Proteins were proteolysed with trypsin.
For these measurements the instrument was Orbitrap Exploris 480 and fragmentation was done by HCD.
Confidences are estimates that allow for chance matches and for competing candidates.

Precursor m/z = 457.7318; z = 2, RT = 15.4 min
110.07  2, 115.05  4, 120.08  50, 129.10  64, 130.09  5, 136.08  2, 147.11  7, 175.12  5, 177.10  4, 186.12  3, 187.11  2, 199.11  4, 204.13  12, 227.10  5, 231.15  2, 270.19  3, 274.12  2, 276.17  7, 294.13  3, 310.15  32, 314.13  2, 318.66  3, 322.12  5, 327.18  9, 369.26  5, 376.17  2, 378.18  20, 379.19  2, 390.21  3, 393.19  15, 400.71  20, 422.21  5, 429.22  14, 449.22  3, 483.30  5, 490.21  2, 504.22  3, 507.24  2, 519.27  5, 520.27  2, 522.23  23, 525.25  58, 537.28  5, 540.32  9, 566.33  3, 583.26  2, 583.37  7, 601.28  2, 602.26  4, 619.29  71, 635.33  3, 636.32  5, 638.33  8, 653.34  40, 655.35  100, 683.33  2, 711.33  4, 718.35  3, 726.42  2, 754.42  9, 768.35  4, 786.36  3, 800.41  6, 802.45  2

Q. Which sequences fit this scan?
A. GGFKFC(pam)GK
Estimated confidence: fairly high, 90%

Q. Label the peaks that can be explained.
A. 147.11 = y1; 204.13 = y2; 378.18 = y3; 525.25 = y4; 653.34 = y5; 327.18 = y5++; 800.41 = y6; 400.71 = y6++; 429.22 = y7++; 115.05 = b2; 390.21 = b4; 537.28 = b5; 711.33 = b6; 768.35 = b7; 129.10 = y1-H2O; 130.09 = y1-NH3; 186.12 = y2-H2O; 187.11 = y2-NH3; 507.24 = y4-H2O; 636.32 = y5-NH3; 318.66 = y5-NH3++; 519.27 = b5-H2O; 376.17 = b7-NH3++; 683.33 = a6; 449.22 = p-NH3++; 120.08 = imm F